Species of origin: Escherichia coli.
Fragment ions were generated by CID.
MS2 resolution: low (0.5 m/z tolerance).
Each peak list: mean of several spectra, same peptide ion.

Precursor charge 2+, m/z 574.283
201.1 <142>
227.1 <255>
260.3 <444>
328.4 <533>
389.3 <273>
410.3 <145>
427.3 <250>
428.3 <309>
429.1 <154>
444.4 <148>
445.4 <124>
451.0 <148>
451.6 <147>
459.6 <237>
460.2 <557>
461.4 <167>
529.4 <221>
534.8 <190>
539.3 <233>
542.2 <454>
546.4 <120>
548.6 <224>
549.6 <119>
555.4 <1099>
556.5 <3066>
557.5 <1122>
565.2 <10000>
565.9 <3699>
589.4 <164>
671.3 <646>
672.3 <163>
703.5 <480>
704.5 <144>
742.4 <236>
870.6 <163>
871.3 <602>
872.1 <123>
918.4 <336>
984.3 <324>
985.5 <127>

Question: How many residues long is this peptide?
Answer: Its length is 10 residues.

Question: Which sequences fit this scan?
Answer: QTSQNEAELK (prob. 99%)

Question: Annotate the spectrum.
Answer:
260.3 y2
389.3 y3
460.2 y4
703.5 y6
918.4 y8
427.3 b4-H2O
428.3 b4-NH3
542.2 b5-NH3
671.3 b6-NH3
742.4 b7-NH3
871.3 b8-NH3
565.2 precursor-H2O²⁺
461.4 y4 iso1
672.3 b6-NH3 iso1
704.5 y6 iso1